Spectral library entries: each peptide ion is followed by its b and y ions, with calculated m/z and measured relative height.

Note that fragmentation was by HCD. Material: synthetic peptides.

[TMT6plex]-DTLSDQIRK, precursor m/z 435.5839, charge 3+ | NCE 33
303.214 5 y2
330.195 5 y5^2
345.197 11 b1
373.711 16 y6^2
416.298 16 y3
446.245 100 b2
544.357 26 y4
559.329 37 b3
646.361 5 b4
659.383 21 y5
746.416 32 y6
761.388 16 b5

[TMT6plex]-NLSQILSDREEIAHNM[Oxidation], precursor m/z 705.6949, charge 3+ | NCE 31
166.053 13 y1
280.096 47 y2
344.213 3 b1
417.155 21 y3
457.297 5 b2
488.192 8 y4
508.235 8 y8^2
601.276 3 y5
628.862 3 b9^2
672.388 16 b4
693.383 5 b10^2
757.904 37 b11^2
785.472 8 b5
814.446 39 b12^2
849.965 100 b13^2
918.494 37 b14^2
975.516 3 b15^2
1100.615 5 b8

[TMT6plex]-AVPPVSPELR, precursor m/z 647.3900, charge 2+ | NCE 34
175.119 15 y1
288.203 34 y2
301.207 58 b1
399.229 2 y7^2
400.276 100 b2
447.756 10 y8^2
497.328 1 b3
514.298 4 y4
601.330 3 y5
693.450 8 b5
780.482 10 b6
797.452 9 y7
894.504 94 y8
993.573 12 y9
1006.577 10 b8
1119.661 3 b9